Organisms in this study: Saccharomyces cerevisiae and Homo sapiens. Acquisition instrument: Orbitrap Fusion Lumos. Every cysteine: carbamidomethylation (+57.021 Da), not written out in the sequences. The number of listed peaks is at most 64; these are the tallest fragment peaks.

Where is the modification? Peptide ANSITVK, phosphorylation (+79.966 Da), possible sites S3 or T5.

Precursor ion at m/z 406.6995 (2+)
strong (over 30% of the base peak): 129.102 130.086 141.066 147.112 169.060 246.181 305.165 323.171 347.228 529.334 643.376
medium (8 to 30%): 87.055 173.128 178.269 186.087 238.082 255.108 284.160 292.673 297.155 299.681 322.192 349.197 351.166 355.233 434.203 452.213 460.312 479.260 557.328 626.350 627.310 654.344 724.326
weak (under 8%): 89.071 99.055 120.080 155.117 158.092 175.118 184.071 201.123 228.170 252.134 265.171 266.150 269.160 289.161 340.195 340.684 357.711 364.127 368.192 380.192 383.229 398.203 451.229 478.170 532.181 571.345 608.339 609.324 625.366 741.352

The modification is placed on S3, which gives ANS(+79.97)ITVK. A modification at S3 accounts for y3 at 347.228 and y4 at 460.312, whereas one at T5 does not.

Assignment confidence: 99%
Ions assigned: 87.06 immonium N | 129.10 y1-H2O | 130.09 y1-NH3 | 147.11 y1 | 158.09 a2 | 169.06 b2-NH3 | 173.13 TV-CO internal | 186.09 b2 | 201.12 TV internal | 228.17 y2-H2O | 246.18 y2 | 255.11 b3-H3PO4 | 265.17 y5-H3PO4++ | 322.19 y6-H3PO4++ | 347.23 y3 | 357.71 parent-H3PO4++ | 368.19 b4-H3PO4 | 460.31 y4 | 529.33 y5-H3PO4 | 627.31 y5 | 643.38 y6-H3PO4 | 724.33 y6-NH3 | 741.35 y6